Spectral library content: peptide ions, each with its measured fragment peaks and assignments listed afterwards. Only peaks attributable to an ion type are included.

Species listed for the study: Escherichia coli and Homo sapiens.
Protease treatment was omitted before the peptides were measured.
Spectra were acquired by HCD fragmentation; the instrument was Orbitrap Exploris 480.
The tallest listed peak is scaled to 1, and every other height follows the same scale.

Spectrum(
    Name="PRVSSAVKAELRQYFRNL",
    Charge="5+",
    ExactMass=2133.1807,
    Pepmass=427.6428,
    msms=[(112.087, 0.054, "immonium R-17"), (120.081, 0.237, "immonium F"), (132.102, 0.124, "y_1"), (136.076, 0.121, "immonium Y"), (143.118, 0.367, "int AV-28"), (171.113, 0.117, "int AV"), (211.629, 0.063, "b_4-18^2"), (220.634, 0.153, "b_4^2"), (254.161, 0.492, "b_2"), (299.668, 0.054, "b_6^2"), (353.232, 0.095, "b_3"), (402.247, 0.122, "y_3"), (424.239, 0.108, "prec-17^5"), (424.440, 0.082, "prec-17^5 iso1"), (440.264, 0.108, "b_4"), (479.938, 0.099, "y_11^3"), (480.272, 0.100, "y_11^3 iso1"), (498.773, 0.108, "y_7^2"), (509.286, 0.077, "b_5-18"), (512.957, 0.086, "y_12^3"), (513.293, 0.110, "b_10^2"), (527.297, 0.139, "b_5"), (536.639, 0.146, "y_13^3"), (549.316, 0.105, "y_4"), (555.315, 0.358, "y_8^2"), (565.650, 0.356, "y_14^3"), (570.338, 0.115, "a_6"), (594.661, 0.117, "y_15^3"), (598.331, 0.457, "b_6"), (619.834, 0.386, "y_9^2"), (655.354, 1.000, "y_10^2"), (697.400, 0.189, "b_7"), (712.378, 0.072, "y_5"), (719.402, 0.569, "y_11^2"), (768.934, 0.140, "y_12^2"), (804.454, 0.053, "y_13^2")]
)
Assignment confidence: very strong

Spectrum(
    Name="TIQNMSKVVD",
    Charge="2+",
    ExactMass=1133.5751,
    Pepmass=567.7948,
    msms=[(134.045, 0.076, "y_1"), (187.144, 1.000, "a_2"), (215.139, 0.158, "b_2"), (233.114, 0.106, "y_2"), (315.205, 0.026, "a_3"), (343.199, 0.040, "b_3"), (374.150, 0.027, "int QNM"), (414.273, 0.025, "int SKVV"), (446.243, 0.032, "int MSKV"), (451.724, 0.107, "y_8-18^2"), (457.243, 0.026, "b_4"), (460.278, 0.044, "y_4"), (547.310, 0.089, "y_5"), (560.287, 0.077, "a_5"), (571.260, 0.040, "b_5-17"), (588.281, 0.044, "b_5"), (792.399, 0.103, "y_7"), (803.407, 0.054, "b_7"), (884.467, 0.045, "b_8-18"), (885.455, 0.045, "b_8-17"), (902.471, 0.190, "b_8"), (920.451, 0.083, "y_8")]
)
Assignment confidence: very strong

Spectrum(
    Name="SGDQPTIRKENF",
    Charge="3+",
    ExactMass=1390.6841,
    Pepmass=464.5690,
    msms=[(117.066, 0.405, "a_2"), (120.081, 0.425, "immonium F"), (127.051, 0.081, "b_2-18"), (145.061, 0.523, "b_2"), (166.086, 0.199, "y_1"), (260.088, 0.194, "b_3"), (494.269, 0.106, "y_8-17^2"), (502.780, 1.000, "y_8^2"), (557.804, 0.387, "y_9-18^2"), (558.299, 0.723, "y_9-17^2"), (624.324, 0.218, "y_10^2"), (644.325, 0.158, "y_11-17^2"), (652.834, 0.295, "y_11^2"), (693.373, 0.086, "y_5"), (806.453, 0.106, "y_6"), (907.495, 0.239, "y_7"), (987.521, 0.084, "y_8-17"), (1004.553, 0.905, "y_8")]
)
Assignment confidence: very strong

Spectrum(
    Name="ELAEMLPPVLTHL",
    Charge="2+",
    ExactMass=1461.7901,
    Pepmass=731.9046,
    msms=[(110.071, 0.128, "immonium H"), (215.139, 0.225, "a_2"), (225.124, 0.037, "b_2-18"), (243.134, 0.134, "b_2"), (269.161, 0.066, "y_2"), (294.181, 0.038, "int PPV"), (296.160, 0.066, "b_3-18"), (314.172, 0.077, "b_3"), (332.127, 0.089, "int AEM"), (370.210, 0.057, "y_3"), (374.176, 0.037, "int EML"), (388.738, 0.028, "y_7^2"), (407.265, 0.062, "int LPPV"), (425.203, 0.144, "b_4-18"), (443.213, 0.070, "b_4"), (445.212, 0.050, "int LAEM"), (483.292, 0.054, "y_4"), (508.315, 0.060, "int PPVLT"), (574.255, 0.062, "b_5"), (645.378, 0.054, "int PPVLTH"), (679.420, 0.077, "y_6"), (758.459, 0.059, "y_7-18"), (776.467, 1.000, "y_7"), (889.551, 0.124, "y_8"), (1020.595, 0.069, "y_9"), (1149.637, 0.057, "y_10")]
)
Assignment confidence: very strong